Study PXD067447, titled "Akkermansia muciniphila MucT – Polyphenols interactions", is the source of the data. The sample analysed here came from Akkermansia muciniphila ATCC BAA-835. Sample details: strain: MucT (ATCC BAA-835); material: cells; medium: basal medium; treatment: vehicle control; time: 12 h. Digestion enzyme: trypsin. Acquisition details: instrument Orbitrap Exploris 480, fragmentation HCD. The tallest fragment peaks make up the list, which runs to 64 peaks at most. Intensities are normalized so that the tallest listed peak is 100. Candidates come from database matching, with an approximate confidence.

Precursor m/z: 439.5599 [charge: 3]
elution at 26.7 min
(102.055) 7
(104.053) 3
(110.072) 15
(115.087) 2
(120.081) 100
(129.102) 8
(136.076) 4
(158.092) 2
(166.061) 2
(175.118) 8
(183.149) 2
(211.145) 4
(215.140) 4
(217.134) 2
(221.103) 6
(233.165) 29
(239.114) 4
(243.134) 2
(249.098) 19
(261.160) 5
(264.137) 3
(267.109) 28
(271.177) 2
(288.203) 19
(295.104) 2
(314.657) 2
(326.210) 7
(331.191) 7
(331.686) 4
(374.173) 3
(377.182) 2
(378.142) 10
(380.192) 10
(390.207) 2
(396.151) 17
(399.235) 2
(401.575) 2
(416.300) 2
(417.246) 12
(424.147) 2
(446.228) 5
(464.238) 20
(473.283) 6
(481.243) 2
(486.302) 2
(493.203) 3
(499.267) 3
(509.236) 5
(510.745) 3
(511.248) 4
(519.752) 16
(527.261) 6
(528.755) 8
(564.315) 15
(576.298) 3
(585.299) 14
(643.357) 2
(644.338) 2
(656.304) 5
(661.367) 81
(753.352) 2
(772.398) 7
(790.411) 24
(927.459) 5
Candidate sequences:
1. FIEHEPFELR, 0.99
Chemical formula: C62H89N15O17
Calculated monoisotopic mass: 1315.6561 Da
Share of listed intensity explained: 88%
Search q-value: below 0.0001
Source protein: Glycosyl transferase family 2 (Amuc_0943, B2UQP0)
Location: 240-249
Annotation: 120.081: imm(F); 661.367: y5+; 233.165: a2+; 267.109: EH internal; 790.411: y6+; 464.238: y7++; 249.098: EH-H2O internal; 288.203: y2+; 396.151: EHE internal; 519.752: y8-H2O++; 110.072: imm(H); 564.315: y4+; 585.299: y9++; 417.246: y3+; 380.192: IEH internal; 378.142: EHE-H2O internal; 528.755: y8++; 175.118: y1+; 331.191: y5++; 772.398: y6-H2O+; 102.055: imm(E); 527.261: b4+; 656.304: b5+; 509.236: IEHE internal; 927.459: y7+; 261.160: b2+; 239.114: EH-CO internal; 215.140: IE-CO internal; 264.137: b4++; 576.298: y9-H2O++; 374.173: EPF internal; 493.203: EHEP internal; 499.267: a4+; 243.134: IE internal; 643.357: y5-H2O+; 399.235: y3-H2O+; 158.092: y1-NH3+; 753.352: b6+; 390.207: b3+; 644.338: y5-NH3+; 377.182: b6++; 271.177: y2-NH3+